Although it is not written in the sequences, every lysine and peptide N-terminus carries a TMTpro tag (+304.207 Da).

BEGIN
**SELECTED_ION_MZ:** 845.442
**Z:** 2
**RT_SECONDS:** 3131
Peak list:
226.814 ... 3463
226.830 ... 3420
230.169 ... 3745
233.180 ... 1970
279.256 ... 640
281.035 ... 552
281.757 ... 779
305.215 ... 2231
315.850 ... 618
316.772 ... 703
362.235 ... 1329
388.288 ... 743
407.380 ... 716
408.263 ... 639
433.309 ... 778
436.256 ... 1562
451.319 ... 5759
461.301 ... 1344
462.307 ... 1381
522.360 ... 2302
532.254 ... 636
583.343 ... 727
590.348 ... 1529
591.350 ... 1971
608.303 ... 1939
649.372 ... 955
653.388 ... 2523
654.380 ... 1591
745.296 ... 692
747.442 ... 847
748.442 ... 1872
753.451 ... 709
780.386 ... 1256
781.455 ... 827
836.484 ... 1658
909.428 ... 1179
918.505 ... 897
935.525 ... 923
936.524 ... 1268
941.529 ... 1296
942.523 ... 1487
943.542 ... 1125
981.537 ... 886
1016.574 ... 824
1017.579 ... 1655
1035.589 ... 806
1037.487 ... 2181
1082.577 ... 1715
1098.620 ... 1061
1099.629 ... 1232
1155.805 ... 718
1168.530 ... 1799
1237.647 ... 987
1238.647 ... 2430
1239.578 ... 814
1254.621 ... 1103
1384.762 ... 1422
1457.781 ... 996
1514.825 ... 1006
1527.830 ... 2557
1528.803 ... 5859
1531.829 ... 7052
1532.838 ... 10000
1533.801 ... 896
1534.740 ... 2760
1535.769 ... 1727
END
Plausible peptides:
#1 MGDTAEQMAK, high
Formula: C58[13C]14H122N14[15N]4O23S2
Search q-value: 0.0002
Residues whose order the peaks leave open: G2-D3
Ion assignments: whole tag = 305.215, a1 = 408.263, y1-H2O = 433.309, b1 = 436.256, y1 = 451.319, y2 = 522.360, b3 = 608.303, y3 = 653.388, b5 = 780.386, y4 = 781.455, b6 = 909.428, y6 = 981.537, b7 = 1037.487, y7 = 1082.577, b8 = 1168.530, b9 = 1239.578, y9 = 1254.621

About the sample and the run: Digestion of the proteins employed trypsin. Instrument for these spectra: Orbitrap Fusion Lumos.